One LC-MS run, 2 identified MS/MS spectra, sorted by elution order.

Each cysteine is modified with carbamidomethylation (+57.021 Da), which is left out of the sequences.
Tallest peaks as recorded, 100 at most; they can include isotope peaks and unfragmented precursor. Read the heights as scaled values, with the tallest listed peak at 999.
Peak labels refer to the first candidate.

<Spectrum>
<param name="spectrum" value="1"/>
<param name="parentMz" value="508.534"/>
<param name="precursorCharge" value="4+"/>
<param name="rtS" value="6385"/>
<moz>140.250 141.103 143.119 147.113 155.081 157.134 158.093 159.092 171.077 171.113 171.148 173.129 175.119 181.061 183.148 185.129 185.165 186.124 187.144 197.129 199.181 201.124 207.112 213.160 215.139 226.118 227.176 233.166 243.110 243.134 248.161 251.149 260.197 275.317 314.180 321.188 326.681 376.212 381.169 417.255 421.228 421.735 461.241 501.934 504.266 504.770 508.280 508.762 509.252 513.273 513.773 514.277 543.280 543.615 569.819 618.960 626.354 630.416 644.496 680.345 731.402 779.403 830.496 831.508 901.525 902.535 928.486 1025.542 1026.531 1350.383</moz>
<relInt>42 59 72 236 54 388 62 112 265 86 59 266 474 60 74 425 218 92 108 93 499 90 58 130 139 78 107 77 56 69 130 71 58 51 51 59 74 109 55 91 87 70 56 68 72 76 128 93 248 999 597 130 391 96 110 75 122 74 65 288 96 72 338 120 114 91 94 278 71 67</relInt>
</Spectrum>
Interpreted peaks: {"513.273": "y(9)(2+)", "513.773": "y(9)(2+) iso1", "680.345": "b(6)", "1025.542": "y(9)", "147.113": "y(1)", "514.277": "y(9)(2+) iso2", "508.280": "parent(4+)", "626.354": "y(11)(2+)", "569.819": "y(10)(2+)", "928.486": "y(8)", "186.124": "b(2)", "421.228": "y(7)(2+)", "504.770": "y(9)-H2O(2+) iso1", "504.266": "y(9)-H2O(2+)", "141.103": "b(3)-H2O(2+)", "260.197": "y(2)"}
Best hit: GKLSM(+15.99)FVLLPSHSKDNLK selected as M+1
ID confidence: 99%
Modifications: oxidation on M5

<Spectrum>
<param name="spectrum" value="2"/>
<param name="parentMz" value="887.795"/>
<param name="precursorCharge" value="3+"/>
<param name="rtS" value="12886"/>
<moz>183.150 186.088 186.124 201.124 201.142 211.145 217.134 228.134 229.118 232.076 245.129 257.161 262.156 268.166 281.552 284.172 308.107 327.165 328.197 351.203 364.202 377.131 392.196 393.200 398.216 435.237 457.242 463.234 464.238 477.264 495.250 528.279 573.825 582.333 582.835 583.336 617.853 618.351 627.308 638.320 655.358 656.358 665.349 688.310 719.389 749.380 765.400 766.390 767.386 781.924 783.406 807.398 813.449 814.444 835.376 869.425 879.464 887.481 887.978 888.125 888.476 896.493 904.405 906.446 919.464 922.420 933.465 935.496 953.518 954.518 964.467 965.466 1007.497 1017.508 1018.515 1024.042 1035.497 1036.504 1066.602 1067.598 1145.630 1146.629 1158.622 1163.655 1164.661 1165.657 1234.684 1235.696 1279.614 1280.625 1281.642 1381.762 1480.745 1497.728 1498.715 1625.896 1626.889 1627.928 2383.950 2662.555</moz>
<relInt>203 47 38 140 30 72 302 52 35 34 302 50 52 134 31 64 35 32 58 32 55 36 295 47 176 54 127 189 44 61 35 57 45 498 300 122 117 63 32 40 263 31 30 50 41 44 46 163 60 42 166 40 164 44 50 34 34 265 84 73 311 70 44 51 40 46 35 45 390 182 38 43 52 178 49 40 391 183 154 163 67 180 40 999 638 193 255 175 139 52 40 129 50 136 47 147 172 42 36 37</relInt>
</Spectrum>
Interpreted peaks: {"1163.655": "y(11)", "1164.661": "y(11) iso1", "582.333": "y(11)(2+)", "1035.497": "b(10)", "953.518": "y(9)", "245.129": "int PF", "217.134": "int PF-CO", "582.835": "y(11)(2+) iso1", "392.196": "int PFF", "655.358": "y(6)", "1234.684": "y(12)", "183.150": "int LP-CO", "1165.657": "y(11) iso2", "463.234": "int PFFA", "1036.504": "b(10) iso1", "954.518": "y(9) iso1", "1146.629": "y(11)-NH3", "398.216": "y(3)", "1235.696": "y(12) iso1", "1626.889": "y(15) iso1", "783.406": "y(7)", "813.449": "y(15)(2+)", "766.390": "y(7)-NH3", "1067.598": "y(10) iso1", "1066.602": "y(10)", "1625.896": "y(15)", "201.124": "int SL", "1279.614": "b(12)", "1497.728": "b(14)", "268.166": "int PLG", "1381.762": "y(13)", "457.242": "b(5)", "583.336": "y(11)(2+) iso2", "617.853": "y(12)(2+)", "211.145": "int LP", "896.493": "y(8)", "1145.630": "y(11)-H2O", "284.172": "y(2)", "618.351": "y(12)(2+) iso1", "477.264": "y(9)(2+)", "767.386": "y(7)-NH3 iso1", "328.197": "b(4)", "528.279": "b(6)", "1280.625": "b(12) iso1", "228.134": "int IN", "1007.497": "a(10)", "688.310": "b(7)", "835.376": "b(8)", "257.161": "b(3)", "393.200": "int PFF iso1", "186.088": "int QG", "922.420": "b(9)", "765.400": "y(7)-H2O", "935.496": "y(9)-H2O", "573.825": "y(11)-NH3(2+)", "464.238": "int PFFA iso1", "904.405": "b(9)-H2O", "638.320": "y(6)-NH3", "186.124": "int GK", "308.107": "int CF", "879.464": "y(8)-NH3", "232.076": "int AC", "656.358": "y(6) iso1"}
Best hit: AGKAEACFSLPFFAPLGLQGSINHK selected as M+1
ID confidence: 99%
Modifications: only the fixed ones

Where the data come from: Digestion was done with trypsin. Recorded on Q Exactive.